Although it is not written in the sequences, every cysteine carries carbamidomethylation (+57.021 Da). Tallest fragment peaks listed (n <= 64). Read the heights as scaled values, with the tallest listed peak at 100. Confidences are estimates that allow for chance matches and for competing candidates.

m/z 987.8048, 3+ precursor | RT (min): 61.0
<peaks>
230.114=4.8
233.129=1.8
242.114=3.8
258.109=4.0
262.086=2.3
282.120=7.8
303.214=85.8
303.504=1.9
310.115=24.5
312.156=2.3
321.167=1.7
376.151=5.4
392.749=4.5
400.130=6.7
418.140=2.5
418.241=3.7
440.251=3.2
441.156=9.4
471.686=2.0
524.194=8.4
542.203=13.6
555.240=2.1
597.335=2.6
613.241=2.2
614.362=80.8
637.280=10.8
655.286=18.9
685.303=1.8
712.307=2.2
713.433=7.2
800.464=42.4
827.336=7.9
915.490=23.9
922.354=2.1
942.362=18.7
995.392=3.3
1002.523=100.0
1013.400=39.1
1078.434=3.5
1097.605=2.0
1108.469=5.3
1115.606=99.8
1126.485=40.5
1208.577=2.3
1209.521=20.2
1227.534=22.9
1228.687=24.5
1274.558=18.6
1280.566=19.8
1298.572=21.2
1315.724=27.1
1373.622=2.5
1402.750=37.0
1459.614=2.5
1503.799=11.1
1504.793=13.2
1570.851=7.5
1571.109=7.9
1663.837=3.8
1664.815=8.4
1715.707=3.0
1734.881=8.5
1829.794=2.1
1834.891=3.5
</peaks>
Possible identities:
- N[Deamidated]GHMTLGDDALTACTSSIISDSVPVDKR (secure)
Calculated mass: 2960.3856 Da; Precursor error: +2.4 ppm; Explained intensity: 89%; Taxon: Schistosoma mansoni; Residues whose order the peaks leave open: N1-H3, P24-V25, K27-R28
Annotation:
- y2, 303.214
- y3, 418.241
- y5, 614.362
- y6, 713.433
- y7, 800.464
- y8, 915.490
- y9, 1002.523
- y10, 1115.606
- y11, 1228.687
- y12, 1315.724
- y13, 1402.750
- y14, 1503.799
- y15, 1663.837
- y16, 1734.881
- b3, 310.115
- b4, 441.156
- b5, 542.203
- b6, 655.286
- b7, 712.307
- b8, 827.336
- b9, 942.362
- b9(2+), 471.686
- b10, 1013.400
- b11, 1126.485
- b12, 1227.534
- b13, 1298.572
- y5-NH3, 597.335
- y10-H2O, 1097.605
- b5-H2O, 524.194
- b6-H2O, 637.280
- b10-H2O, 995.392
- b11-H2O, 1108.469
- b12-H2O, 1209.521
- b13-H2O, 1280.566
- b17-H2O, 1715.707
- a3, 282.120
- int(CT), 262.086
- int(PVD), 312.156
- int(PVDK), 440.251
- y14+i, 1504.793

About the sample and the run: Biological source: Schistosoma mansoni. Conditions of this sample: material: esophageal fragment; time: adult, 45 days after mouse infection. The protease here was trypsin.